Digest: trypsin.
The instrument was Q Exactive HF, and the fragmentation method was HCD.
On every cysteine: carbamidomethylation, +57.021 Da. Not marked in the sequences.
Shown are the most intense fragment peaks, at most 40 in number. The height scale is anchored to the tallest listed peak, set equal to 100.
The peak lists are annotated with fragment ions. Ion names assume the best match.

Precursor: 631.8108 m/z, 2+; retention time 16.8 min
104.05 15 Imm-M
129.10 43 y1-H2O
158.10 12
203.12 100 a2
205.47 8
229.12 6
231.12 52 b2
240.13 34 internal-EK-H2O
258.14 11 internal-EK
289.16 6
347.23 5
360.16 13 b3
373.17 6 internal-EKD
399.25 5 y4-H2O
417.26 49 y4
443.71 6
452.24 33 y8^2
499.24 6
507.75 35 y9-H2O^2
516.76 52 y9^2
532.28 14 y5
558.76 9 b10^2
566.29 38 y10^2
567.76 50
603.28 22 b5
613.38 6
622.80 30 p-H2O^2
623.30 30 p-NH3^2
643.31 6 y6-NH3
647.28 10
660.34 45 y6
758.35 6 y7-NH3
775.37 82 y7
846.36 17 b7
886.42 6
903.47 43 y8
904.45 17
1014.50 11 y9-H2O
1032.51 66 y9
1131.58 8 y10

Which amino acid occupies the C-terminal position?
K, that is, lysine.

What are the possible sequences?
MVEKDQDGGRK (secure, 99%)

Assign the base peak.
The ion a2 gives the peak at m/z 203.12; it corresponds to the first 2 residues (MV), charge 1+, minus CO.

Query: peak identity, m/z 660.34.
Identity of m/z 660.34: y6 - the last 6 residues (QDGGRK), charge 1+.